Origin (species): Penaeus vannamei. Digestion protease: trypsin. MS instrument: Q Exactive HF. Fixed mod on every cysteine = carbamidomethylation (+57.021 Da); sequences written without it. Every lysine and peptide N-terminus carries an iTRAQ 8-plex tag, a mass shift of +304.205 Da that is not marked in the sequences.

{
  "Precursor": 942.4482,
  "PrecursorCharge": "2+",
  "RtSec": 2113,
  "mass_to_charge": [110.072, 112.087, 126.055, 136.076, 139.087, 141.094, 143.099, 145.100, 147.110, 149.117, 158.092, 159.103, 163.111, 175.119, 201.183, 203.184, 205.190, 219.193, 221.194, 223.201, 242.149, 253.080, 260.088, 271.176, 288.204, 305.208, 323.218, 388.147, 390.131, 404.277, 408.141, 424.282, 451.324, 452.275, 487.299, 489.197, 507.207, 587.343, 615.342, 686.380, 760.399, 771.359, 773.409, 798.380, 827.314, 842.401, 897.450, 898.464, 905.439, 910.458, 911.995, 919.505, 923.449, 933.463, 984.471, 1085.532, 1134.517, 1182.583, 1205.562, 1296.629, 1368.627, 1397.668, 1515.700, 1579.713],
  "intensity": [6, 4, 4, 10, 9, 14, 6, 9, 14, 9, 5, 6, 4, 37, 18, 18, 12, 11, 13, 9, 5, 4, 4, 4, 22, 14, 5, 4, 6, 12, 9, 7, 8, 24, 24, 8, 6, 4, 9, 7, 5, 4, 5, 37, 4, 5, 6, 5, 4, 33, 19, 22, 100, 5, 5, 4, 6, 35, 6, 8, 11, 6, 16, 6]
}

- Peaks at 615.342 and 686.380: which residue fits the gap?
  The gap equals 71.038 and corresponds to alanine (A), which has a residue mass of 71.037.

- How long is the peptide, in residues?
  The peptide is 13 residues long.

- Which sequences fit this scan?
  FYASCTM[+15.9949]TDALQR
Conf.: almost certain, 98%

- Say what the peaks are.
  175.119 y1, 487.299 y4, 452.275 b1, 615.342 b2, 686.380 b3, 773.409 b4, 933.463 b5, 158.092 y1-NH3, 1134.517 y10-CH4SO, 1205.562 y11-CH4SO, 424.282 a1, 587.343 a2, 112.087 immonium R-NH3, 136.076 immonium Y

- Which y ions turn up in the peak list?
  y1 and y4.

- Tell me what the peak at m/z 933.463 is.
  At m/z 933.463 the ion is b5, which denotes the first 5 residues (FYASC), charge 1+.

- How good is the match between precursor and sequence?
  Theory gives m/z 942.4503; the error is then -2.2 ppm.

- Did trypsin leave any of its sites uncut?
  Missed cleavages: none.